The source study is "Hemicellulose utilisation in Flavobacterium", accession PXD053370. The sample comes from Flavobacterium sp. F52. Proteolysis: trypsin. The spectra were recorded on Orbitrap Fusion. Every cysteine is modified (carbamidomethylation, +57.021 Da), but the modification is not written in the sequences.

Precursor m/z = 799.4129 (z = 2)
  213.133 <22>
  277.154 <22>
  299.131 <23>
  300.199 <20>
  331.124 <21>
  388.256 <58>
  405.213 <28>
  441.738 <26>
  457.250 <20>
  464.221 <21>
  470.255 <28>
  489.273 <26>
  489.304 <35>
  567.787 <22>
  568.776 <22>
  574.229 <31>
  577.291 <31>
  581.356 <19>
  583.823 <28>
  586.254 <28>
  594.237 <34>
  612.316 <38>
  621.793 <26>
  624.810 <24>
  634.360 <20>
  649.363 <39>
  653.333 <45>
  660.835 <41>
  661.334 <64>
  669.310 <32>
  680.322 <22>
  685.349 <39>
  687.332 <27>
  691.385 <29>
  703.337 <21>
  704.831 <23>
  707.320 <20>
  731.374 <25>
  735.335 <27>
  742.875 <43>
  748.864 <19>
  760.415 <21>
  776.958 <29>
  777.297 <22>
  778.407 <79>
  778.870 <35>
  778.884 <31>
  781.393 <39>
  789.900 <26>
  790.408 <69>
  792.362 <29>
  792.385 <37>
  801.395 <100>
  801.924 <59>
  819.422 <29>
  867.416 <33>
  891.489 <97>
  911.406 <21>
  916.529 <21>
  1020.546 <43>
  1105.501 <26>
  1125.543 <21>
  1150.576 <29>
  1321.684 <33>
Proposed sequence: LYTAQ(deam)ELSAMTLQK
ID confidence: favoured
Also possible: LYTAQELSAMTLQK at M+1 [outside chance]
Deamidation and a 13C precursor both add about 1 Da.
Measured neutral mass: 1596.811 Da
Peak labels under the best match:
388.256 y_3
489.304 y_4
691.385 y_6
778.407 y_7
891.489 y_8
1020.546 y_9
1321.684 y_12
661.334 y_12++
742.875 y_13++
277.154 b_2
707.320 b_6
760.415 y_7-H2O
790.408 parent-H2O++